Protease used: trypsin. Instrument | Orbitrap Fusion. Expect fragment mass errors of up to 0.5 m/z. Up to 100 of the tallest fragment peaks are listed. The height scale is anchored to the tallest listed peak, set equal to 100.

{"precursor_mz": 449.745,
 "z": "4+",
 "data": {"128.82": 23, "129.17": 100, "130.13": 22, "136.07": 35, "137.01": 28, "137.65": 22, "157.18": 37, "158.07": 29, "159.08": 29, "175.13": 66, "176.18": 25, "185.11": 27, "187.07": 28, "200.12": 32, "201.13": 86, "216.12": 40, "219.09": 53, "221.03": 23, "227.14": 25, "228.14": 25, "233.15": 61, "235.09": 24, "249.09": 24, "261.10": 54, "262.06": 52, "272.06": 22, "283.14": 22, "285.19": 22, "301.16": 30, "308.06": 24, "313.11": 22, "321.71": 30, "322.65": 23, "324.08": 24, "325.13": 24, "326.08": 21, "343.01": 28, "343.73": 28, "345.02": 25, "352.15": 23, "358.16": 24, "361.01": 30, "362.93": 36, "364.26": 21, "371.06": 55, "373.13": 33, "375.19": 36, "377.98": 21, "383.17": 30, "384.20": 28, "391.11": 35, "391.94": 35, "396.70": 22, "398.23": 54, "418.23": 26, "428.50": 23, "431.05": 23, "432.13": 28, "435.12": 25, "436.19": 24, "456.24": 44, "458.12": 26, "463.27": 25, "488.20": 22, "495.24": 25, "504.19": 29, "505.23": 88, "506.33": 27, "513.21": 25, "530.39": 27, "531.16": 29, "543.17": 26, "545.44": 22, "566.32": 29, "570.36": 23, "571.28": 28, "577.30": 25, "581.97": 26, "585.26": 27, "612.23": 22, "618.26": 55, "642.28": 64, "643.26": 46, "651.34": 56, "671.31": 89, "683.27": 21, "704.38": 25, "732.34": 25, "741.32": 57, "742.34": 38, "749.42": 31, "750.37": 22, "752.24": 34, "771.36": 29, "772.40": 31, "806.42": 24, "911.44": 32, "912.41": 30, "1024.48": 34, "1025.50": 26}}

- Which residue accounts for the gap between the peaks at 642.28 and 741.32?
  The step is 99.04; valine (V) has residue mass 99.07 and matches it.

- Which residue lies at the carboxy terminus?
  R, that is, arginine.

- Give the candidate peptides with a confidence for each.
  VFDAKPNLGIVHSGWR
How sure: very high, 99%

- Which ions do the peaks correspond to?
  - 505.23: y(4)
- 175.13: y(1)
- 642.28: y(5)
- 741.32: y(6)
- 618.26: y(11)^2
- 219.09: a(2)
- 456.24: y(8)^2
- 157.18: y(1)-18
- 1024.48: y(9)
- 911.44: y(8)
- 772.40: b(7)
- 361.01: y(2)
- 506.33: y(4)+i
- 1025.50: y(9)+i
- 418.23: y(3)
- 488.20: y(4)-17

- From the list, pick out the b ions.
  b7.

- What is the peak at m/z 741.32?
  The peak at m/z 741.32 comes from y(6), that is, the last 6 residues (VHSGWR), charge 1+.

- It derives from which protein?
  Glycosyl transferase, family 2 (Tery_2856, Q110P4), residues 108 to 123.